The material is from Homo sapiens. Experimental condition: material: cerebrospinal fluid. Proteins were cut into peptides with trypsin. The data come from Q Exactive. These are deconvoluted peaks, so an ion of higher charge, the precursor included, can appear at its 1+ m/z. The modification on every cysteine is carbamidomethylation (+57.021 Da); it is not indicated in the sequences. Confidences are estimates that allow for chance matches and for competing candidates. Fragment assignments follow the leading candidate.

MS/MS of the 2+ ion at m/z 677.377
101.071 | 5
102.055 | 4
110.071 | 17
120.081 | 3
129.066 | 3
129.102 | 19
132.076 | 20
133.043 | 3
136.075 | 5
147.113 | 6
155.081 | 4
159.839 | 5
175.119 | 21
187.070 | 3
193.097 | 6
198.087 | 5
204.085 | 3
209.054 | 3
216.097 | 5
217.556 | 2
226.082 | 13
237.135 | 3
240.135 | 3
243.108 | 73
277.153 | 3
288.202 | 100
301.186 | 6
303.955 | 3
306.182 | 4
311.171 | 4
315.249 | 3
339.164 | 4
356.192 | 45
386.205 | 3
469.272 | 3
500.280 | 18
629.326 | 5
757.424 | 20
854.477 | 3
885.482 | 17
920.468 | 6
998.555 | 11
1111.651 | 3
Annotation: {"y1": 175.119, "y2": 288.202, "y4": 500.280, "y5": 629.326, "y6": 757.424, "y7": 885.482, "y8": 998.555, "y9": 1111.651, "b2": 243.108, "b3": 356.192, "b4": 469.272, "b7": 854.477, "y3-NH3": 386.205, "b2-NH3": 226.082, "b3-NH3": 339.164, "imm(Q)": 101.071, "imm(E)": 102.055}
Match: NQLLQKEPDLR, 0.99
Modified residues: none
Bonds covered: 8 of 10
Species: Homo sapiens
Observed mass: 1352.739 Da